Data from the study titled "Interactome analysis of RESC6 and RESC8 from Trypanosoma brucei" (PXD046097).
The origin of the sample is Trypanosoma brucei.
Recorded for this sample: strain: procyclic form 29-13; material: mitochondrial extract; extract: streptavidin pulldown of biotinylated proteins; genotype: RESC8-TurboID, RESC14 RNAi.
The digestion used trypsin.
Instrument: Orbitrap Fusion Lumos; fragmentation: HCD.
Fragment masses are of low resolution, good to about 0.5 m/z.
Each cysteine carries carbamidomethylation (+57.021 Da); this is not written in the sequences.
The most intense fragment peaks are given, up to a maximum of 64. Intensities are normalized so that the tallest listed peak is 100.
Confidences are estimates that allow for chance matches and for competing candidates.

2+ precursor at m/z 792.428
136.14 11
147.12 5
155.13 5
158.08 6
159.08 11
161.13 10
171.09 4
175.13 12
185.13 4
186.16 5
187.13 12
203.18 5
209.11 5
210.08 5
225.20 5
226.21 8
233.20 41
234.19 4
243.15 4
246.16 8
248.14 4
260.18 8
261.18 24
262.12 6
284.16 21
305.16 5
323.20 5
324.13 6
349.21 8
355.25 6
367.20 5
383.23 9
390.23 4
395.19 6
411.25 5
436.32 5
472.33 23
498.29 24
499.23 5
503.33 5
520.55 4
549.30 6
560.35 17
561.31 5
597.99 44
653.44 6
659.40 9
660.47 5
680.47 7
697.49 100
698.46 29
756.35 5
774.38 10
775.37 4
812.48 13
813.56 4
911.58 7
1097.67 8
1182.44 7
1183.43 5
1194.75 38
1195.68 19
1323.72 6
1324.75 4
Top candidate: FLEPGEVDPKPISR (secure, 99%)
Mods: none
Formula: C72H114N18O22
Monoisotopic mass: 1582.8355 Da
Matched intensity: 56%
Bonds covered: 8 of 13
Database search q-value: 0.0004
Precursor neutral mass: 1582.841 Da
Order not shown by the fragments: F1-L2, G5-E6, P9-K10, P11-S13
Annotation:
175.13: y1
472.33: y4
697.49: y6
812.48: y7
911.58: y8
1097.67: y10
549.30: y10 2+
1194.75: y11
597.99: y11 2+
1323.72: y12
261.18: b2
390.23: b3
158.08: y1-NH3
680.47: y6-NH3
243.15: b2-H2O
233.20: a2
698.46: y6 isotope
813.56: y7 isotope
1195.68: y11 isotope
1324.75: y12 isotope